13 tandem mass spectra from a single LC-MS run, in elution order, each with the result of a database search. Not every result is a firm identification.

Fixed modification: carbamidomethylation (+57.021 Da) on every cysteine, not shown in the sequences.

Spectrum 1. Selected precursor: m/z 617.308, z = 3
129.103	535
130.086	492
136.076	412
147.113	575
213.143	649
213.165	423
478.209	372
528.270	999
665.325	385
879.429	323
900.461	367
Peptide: RHYAHVDAPGHADYIK
Chance of being right: 90%
Mods: none
Share of listed intensity explained: 81%
Bond coverage: 5 of 15
Assigned peaks:
- y1-H2O, 129.103
- y1-NH3, 130.086
- imm. Y, 136.076
- y1, 147.113
- int PGHAD, 478.209
- b4, 528.270
- b5, 665.325
- b7, 879.429
- y8, 900.461

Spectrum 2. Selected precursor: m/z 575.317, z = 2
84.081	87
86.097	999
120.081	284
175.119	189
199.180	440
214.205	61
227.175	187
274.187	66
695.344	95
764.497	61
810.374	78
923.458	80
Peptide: IIIDTYGGAAR
Chance of being right: 90%
Mods: none
Share of listed intensity explained: 79%
Bond coverage: 4 of 10
Assigned peaks:
- imm. L/I, 86.097
- y1, 175.119
- a2, 199.180
- b2, 227.175
- y7, 695.344
- y8, 810.374
- y9, 923.458

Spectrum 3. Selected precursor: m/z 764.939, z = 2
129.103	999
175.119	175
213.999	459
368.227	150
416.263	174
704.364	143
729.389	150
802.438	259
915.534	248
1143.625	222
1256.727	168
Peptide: SGKLDILVATDVAAR
Chance of being right: 90%
Mods: none
Share of listed intensity explained: 44%
Bond coverage: 6 of 14
Assigned peaks:
- y1, 175.119
- b4-H2O, 368.227
- y4, 416.263
- y8, 802.438
- y9, 915.534
- y11, 1143.625
- y12, 1256.727

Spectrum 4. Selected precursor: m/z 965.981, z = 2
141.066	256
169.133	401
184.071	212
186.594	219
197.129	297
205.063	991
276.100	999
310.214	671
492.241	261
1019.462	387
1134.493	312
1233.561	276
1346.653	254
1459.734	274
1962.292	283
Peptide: M[+15.9949]GAPVLLVDGAGNLDESTR
Chance of being right: 90%
Mods: oxidation on M1
Share of listed intensity explained: 88%
Bond coverage: 8 of 18
Assigned peaks:
- b2-CH4SO, 141.066
- int PV-CO, 169.133
- int PV, 197.129
- b2, 205.063
- b3, 276.100
- int PVL, 310.214
- y4, 492.241
- y10, 1019.462
- y11, 1134.493
- y12, 1233.561
- y13, 1346.653
- y14, 1459.734

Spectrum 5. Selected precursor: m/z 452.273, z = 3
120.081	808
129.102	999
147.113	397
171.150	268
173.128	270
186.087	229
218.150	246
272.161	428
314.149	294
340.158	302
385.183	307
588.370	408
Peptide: AGANAILGVSLAVAK
Chance of being right: 90%
Mods: none
Share of listed intensity explained: 62%
Bond coverage: 5 of 14
Assigned peaks:
- y1-H2O, 129.102
- y1, 147.113
- y2, 218.150
- int SLA, 272.161
- b4, 314.149
- b5, 385.183
- y6, 588.370

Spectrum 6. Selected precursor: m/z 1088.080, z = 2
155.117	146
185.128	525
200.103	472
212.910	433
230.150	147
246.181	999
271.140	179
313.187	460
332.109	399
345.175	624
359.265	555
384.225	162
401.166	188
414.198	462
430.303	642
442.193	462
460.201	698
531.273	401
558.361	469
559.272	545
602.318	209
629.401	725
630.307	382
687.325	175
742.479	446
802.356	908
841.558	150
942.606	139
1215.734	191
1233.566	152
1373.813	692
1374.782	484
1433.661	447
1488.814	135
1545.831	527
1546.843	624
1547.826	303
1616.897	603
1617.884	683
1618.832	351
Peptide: KTDDVAGDGTTTATVLAQALVK
Chance of being right: 99%
Mods: none
Share of listed intensity explained: 83%
Bond coverage: 16 of 21
Assigned peaks:
- int LA, 185.128
- int AQ, 200.103
- b2, 230.150
- y2, 246.181
- int AQA, 271.140
- int LAQ, 313.187
- int TDD, 332.109
- b3, 345.175
- y3, 359.265
- int LAQA, 384.225
- int DDVA, 401.166
- y4, 430.303
- b4-H2O, 442.193
- b4, 460.201
- a5, 531.273
- y5, 558.361
- b5, 559.272
- a6, 602.318
- y6, 629.401
- b6, 630.307
- b7, 687.325
- y7, 742.479
- b8, 802.356
- y8, 841.558
- y9, 942.606
- y12, 1215.734
- b13, 1233.566
- y14, 1373.813
- b15, 1433.661
- y15, 1488.814
- y16, 1545.831
- y16+i, 1546.843
- y17, 1616.897

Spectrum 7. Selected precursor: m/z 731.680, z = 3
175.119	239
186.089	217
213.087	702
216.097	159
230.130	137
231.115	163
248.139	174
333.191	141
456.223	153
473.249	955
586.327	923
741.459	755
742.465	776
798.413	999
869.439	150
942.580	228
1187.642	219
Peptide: SAGFNTALGDEGGFAPDLPSNR
Chance of being right: 90%
Mods: none
Share of listed intensity explained: 60%
Bond coverage: 6 of 21
Assigned peaks:
- y1, 175.119
- int PD, 213.087
- b3, 216.097
- y4-NH3, 456.223
- y4, 473.249
- y5, 586.327
- y7, 798.413
- y8, 869.439

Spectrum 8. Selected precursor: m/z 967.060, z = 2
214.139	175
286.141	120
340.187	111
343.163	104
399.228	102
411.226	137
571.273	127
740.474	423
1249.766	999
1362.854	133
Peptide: GDLGVELPLEAVPIVQKR
Chance of being right: 90%
Mods: none
Share of listed intensity explained: 93%
Bond coverage: 5 of 17
Assigned peaks:
- b3, 286.141
- int ELP, 340.187
- b4, 343.163
- int LGVE, 399.228
- int PLEA, 411.226
- b6, 571.273
- y6, 740.474
- y11, 1249.766
- y12, 1362.854

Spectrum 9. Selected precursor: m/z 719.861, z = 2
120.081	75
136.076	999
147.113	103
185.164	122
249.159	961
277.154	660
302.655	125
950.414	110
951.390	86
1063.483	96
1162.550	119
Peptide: YLVLDEADEMLK
Chance of being right: 90%
Mods: none
Share of listed intensity explained: 82%
Bond coverage: 3 of 11
Assigned peaks:
- imm. Y, 136.076
- y1, 147.113
- a2, 249.159
- b2, 277.154
- y8, 950.414

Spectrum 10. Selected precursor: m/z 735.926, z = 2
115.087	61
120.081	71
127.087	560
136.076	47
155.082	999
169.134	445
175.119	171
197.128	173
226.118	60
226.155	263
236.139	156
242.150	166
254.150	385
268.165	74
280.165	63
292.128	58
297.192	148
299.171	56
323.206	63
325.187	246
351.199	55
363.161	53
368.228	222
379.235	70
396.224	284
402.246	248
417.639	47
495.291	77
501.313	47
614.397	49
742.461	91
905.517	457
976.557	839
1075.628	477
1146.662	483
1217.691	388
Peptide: GPVAAVAYQLVGGLR
Chance of being right: 99%
Mods: none
Share of listed intensity explained: 93%
Bond coverage: 11 of 14
Assigned peaks:
- a2, 127.087
- imm. Y, 136.076
- b2, 155.082
- int PV-CO, 169.134
- y1, 175.119
- int PV, 197.128
- a3, 226.155
- b3-H2O, 236.139
- int QL, 242.150
- b3, 254.150
- int PVA, 268.165
- int YQ, 292.128
- a4, 297.192
- b4, 325.187
- a5, 368.228
- b5, 396.224
- y4, 402.246
- b6, 495.291
- y5, 501.313
- y6, 614.397
- y7, 742.461
- y8, 905.517
- y9, 976.557
- y10, 1075.628
- y11, 1146.662
- y12, 1217.691

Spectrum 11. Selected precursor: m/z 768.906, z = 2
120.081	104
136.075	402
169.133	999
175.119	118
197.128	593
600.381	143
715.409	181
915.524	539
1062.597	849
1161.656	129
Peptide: YDPVFSLDIAAIGR
Chance of being right: 90%
Mods: none
Share of listed intensity explained: 100%
Bond coverage: 6 of 13
Assigned peaks:
- imm. F, 120.081
- imm. Y, 136.075
- int PV-CO, 169.133
- y1, 175.119
- int PV, 197.128
- y6, 600.381
- y7, 715.409
- y9, 915.524
- y10, 1062.597
- y11, 1161.656

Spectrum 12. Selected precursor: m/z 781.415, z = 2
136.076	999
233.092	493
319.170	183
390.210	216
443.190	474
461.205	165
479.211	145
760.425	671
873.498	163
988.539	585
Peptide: [-17.0265]-QVYSLDLGSLIAGSR
Chance of being right: 90%
Mods: cyclisation to pyroglutamate on the N-terminus
Share of listed intensity explained: 88%
Bond coverage: 6 of 14
Assigned peaks:
- imm. Y, 136.076
- y3, 319.170
- y4, 390.210
- b4-H2O, 443.190
- b4, 461.205
- int YSLD, 479.211
- y8, 760.425
- y9, 873.498
- y10, 988.539

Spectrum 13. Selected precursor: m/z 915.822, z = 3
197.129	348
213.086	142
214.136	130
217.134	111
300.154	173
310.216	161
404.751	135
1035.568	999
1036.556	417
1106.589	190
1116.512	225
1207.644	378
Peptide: IADAYADAPDLPVLLTAPFFVEALGR
Chance of being right: 60%
Assigned peaks:
- int PV, 197.129
- int PD, 213.086
- b3, 300.154
- y9, 1035.568
- y10, 1106.589
- b11, 1116.512
- y11, 1207.644

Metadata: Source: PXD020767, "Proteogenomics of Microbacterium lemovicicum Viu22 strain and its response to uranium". Sampled organism(s): Microbacterium sp. LEw-1055. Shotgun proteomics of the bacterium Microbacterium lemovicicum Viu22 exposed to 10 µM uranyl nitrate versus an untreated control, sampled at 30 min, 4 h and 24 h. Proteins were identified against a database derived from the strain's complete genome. Experimental condition: strain: Viu22. Digestion was done with trypsin. The instrument in this experiment was Q Exactive HF.